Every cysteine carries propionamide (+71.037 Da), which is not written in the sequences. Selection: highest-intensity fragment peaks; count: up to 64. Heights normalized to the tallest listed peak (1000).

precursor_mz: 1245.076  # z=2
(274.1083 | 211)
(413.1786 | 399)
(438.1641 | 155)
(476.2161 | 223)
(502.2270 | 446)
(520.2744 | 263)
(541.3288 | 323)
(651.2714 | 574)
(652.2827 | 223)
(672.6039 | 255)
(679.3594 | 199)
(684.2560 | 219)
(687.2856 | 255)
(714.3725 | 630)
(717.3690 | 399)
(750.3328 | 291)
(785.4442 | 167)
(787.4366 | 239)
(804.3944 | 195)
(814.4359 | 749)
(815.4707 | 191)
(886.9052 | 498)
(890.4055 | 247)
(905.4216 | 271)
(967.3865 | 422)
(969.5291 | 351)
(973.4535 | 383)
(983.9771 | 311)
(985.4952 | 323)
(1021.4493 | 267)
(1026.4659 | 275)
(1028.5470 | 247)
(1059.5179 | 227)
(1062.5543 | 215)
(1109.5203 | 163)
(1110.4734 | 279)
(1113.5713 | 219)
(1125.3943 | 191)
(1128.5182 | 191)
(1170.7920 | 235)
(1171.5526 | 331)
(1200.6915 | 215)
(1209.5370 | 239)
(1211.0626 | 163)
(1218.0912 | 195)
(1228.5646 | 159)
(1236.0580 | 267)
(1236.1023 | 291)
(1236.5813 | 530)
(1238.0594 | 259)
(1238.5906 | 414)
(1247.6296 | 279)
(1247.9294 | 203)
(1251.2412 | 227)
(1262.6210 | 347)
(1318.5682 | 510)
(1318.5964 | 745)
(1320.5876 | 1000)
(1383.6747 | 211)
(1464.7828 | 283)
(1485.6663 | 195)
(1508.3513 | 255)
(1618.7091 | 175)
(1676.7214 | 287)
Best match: CPVMLVVGDN[+0.9840]APAEDGVVECNSK
Match confidence: medium
Other contenders: none
Neutral mass: 2488.137 Da
Ion assignments: 651.2714: y5; 714.3725: b6; 750.3328: y6; 985.4952: b9; 1021.4493: y9; 1109.5203: y21^2; 1171.5526: b11; 1236.0580: precursor-H2O^2; 1236.5813: precursor-NH3^2; 1318.5964: y12; 1676.7214: y16

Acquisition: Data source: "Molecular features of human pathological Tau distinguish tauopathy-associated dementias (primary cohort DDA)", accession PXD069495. Sample: Homo sapiens. Protein cleavage by trypsin. Recorded on timsTOF Pro.